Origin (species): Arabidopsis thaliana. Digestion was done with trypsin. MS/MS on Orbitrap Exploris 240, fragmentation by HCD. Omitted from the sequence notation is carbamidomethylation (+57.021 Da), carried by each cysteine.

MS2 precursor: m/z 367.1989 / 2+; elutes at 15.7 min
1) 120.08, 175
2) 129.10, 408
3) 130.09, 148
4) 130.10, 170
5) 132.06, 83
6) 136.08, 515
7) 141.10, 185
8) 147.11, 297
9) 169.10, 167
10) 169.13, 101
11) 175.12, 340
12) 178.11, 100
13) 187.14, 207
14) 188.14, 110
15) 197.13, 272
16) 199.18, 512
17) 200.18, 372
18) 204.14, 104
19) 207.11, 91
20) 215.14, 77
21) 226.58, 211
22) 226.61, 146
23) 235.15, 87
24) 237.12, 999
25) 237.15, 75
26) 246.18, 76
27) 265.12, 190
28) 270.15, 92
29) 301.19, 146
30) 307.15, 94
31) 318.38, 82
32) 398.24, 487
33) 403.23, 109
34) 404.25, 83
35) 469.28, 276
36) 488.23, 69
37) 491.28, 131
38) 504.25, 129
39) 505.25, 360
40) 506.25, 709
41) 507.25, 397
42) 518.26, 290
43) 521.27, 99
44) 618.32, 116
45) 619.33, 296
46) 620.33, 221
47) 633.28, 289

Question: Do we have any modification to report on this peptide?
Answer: None.

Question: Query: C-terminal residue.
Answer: K = lysine.

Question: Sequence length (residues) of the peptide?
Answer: Its length is 7 residues.

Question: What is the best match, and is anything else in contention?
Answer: TYAPPGK
Confidence: high, 98%

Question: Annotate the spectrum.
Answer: 129.10 = y1-H2O | 130.09 = y1-NH3 | 136.08 = imm(Y) | 147.11 = y1 | 204.14 = y2 | 235.15 = y5++ | 237.12 = a2 | 265.12 = b2 | 301.19 = y3 | 398.24 = y4 | 469.28 = y5

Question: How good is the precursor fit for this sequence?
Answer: +3.6 ppm, based on a calculated m/z of 367.1976.